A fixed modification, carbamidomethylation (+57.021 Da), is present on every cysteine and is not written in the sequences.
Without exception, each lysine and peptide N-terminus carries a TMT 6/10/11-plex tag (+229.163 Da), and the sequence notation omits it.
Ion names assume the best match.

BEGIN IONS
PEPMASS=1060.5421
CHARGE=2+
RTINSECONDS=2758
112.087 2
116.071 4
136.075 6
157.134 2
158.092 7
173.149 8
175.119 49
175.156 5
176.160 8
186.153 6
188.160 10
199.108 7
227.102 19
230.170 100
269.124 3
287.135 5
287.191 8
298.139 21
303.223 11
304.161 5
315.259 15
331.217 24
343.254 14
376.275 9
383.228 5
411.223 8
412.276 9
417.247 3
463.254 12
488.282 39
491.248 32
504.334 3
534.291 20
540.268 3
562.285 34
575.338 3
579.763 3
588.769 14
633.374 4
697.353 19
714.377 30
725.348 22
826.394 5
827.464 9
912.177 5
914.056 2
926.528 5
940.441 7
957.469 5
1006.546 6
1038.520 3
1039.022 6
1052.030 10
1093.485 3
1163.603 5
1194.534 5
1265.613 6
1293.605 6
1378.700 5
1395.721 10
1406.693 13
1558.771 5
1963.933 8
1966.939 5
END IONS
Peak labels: 175.119: y1 +R, 304.161: y2 +E, 417.247: y3 +L, 488.282: y4 +A, 714.377: y6 +PE, 827.464: y7 +L, 926.528: y8 +V, 1395.721: y12, 1558.771: y13 +Y, 331.217: b1 +T, 491.248: b2 +C, 562.285: b3 +A, 725.348: b4 +Y, 826.394: b5 +T, 940.441: b6 +N, 1093.485: b7 +H[+15.9949], 1194.534: b8 +T, 1293.605: b9 +V, 1406.693: b10 +L, 158.092: y1-NH3, 287.135: y2-NH3, 697.353: y6-NH3, 1163.603: y10-NH3, 1378.700: y12-NH3, 588.769: b8-H2O 2+, 303.223: a1, 463.254: a2, 534.291: a3, 1265.613: a9, 1052.030: precursor-NH3 2+, 199.108: internal-PE-CO, 227.102: internal-PE, 298.139: internal-PEA, 411.223: internal-LPEA, 540.268: internal-PEALE, 112.087: imm(R-NH3), 136.075: imm(Y), 230.170: tag ion
Candidate: TCAYTNH[+15.9949]TVLPEALER
Certainty: 90%
Modified residues: oxidation on H7
Error: +5.9 ppm
Backbone bonds with an ion: 14 of 15
Neutral mass: 2119.070 Da

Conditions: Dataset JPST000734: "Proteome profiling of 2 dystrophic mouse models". The analysed material came from Mus musculus. Sample details: strain: C57BL/6 background; material: tibialis anterior muscle; health: mixed: healthy and Duchenne muscular dystrophy models; multiplexed genotypes: wild type, mdx, mdx52 (3 mice each); fraction: IEF fraction 58. Digested with trypsin. Instrument = Q Exactive; fragmentation = HCD.